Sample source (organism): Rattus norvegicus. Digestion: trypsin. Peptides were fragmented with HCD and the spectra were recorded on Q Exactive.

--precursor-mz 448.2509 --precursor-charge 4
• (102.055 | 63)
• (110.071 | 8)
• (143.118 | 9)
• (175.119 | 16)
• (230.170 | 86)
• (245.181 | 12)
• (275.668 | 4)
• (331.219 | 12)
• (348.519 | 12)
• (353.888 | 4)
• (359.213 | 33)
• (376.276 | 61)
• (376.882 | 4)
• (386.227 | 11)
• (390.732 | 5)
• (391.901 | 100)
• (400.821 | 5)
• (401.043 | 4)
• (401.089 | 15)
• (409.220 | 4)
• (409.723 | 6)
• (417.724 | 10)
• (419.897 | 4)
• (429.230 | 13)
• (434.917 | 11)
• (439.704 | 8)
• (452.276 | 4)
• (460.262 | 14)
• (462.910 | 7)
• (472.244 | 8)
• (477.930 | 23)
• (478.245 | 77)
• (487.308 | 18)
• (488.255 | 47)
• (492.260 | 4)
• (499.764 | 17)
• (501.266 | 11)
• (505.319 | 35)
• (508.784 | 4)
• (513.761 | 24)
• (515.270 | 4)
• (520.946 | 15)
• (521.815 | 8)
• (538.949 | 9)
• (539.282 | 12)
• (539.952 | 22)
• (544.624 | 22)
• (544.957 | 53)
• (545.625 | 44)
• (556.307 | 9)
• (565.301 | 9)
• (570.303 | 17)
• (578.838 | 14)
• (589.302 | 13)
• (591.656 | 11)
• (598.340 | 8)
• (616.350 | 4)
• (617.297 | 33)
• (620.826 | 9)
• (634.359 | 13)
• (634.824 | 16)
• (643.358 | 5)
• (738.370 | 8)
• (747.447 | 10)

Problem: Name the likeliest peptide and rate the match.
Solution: (tmt)-EEENRRLEEK(tmt) (confidence 99%)

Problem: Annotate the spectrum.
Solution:
- 376.276: y(1) +K(tmt)
- 505.319: y(2) +E
- 634.359: y(3) +E
- 747.447: y(4) +L
- 452.276: y(5)²⁺ +R
- 353.888: y(6)³⁺ +R
- 391.901: y(7)³⁺ +N
- 434.917: y(8)³⁺ +E
- 477.930: y(9)³⁺ +E
- 359.213: b(1) +(tmt)-E
- 488.255: b(2) +E
- 617.297: b(3) +E
- 348.519: b(6)³⁺ +NRR
- 429.230: b(8)³⁺ +LE
- 472.244: b(9)³⁺ +E
- 487.308: y(2)-H2O
- 616.350: y(3)-H2O
- 521.815: y(6)-NH3²⁺
- 578.838: y(7)-NH3²⁺
- 643.358: y(8)-NH3²⁺
- 513.761: b(6)-NH3²⁺
- 570.303: b(7)-NH3²⁺
- 634.824: b(8)-NH3²⁺
- 331.219: a(1)
- 460.262: a(2)
- 589.302: a(3)
- 102.055: imm(E)
- 230.170: tag ion

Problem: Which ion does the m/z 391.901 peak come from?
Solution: The ion at m/z 391.901 is y(7)³⁺, corresponding to the last 7 residues (NRRLEEK), charge 3+.